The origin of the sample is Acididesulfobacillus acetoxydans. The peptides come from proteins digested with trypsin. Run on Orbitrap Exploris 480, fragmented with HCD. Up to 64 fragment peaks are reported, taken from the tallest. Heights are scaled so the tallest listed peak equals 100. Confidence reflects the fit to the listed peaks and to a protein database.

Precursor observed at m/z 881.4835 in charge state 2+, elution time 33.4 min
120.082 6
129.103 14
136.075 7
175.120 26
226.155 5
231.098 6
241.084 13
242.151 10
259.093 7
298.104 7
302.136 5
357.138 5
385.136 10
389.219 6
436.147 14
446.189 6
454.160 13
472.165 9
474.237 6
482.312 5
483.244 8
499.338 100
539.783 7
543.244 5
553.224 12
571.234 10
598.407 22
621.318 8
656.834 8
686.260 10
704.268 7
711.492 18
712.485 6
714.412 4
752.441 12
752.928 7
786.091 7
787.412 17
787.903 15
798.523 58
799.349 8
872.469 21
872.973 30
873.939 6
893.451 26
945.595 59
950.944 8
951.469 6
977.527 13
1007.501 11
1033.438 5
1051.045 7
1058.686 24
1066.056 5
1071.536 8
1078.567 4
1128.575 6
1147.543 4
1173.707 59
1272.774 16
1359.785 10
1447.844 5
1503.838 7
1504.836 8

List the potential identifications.
EEGSSVDLFSLVPVKR
Match confidence: 99%

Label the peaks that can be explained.
imm(F) = 120.082 | y1 = 175.120 | a2 = 231.098 | b2-H2O = 241.084 | b2 = 259.093 | b3-H2O = 298.104 | internal SVD = 302.136 | b4-H2O = 385.136 | b5-H2O = 472.165 | y4-NH3 = 482.312 | y4 = 499.338 | b6-H2O = 571.234 | y5 = 598.407 | b7-H2O = 686.260 | y6 = 711.492 | y14²⁺ = 752.441 | y7 = 798.523 | b8-H2O = 799.349 | parent-H2O²⁺ = 872.469 | parent-NH3²⁺ = 872.973 | y8 = 945.595 | y9 = 1058.686 | y10 = 1173.707 | y11 = 1272.774

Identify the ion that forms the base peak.
m/z 499.338 is assigned as y4, that is, the last 4 residues (PVKR), charge 1+.

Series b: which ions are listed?
b2.

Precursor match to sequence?
The mass error is +12.2 ppm, as the calculated m/z is 881.4727.

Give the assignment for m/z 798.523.
That peak, m/z 798.523, is y7: the last 7 residues (SLVPVKR), charge 1+.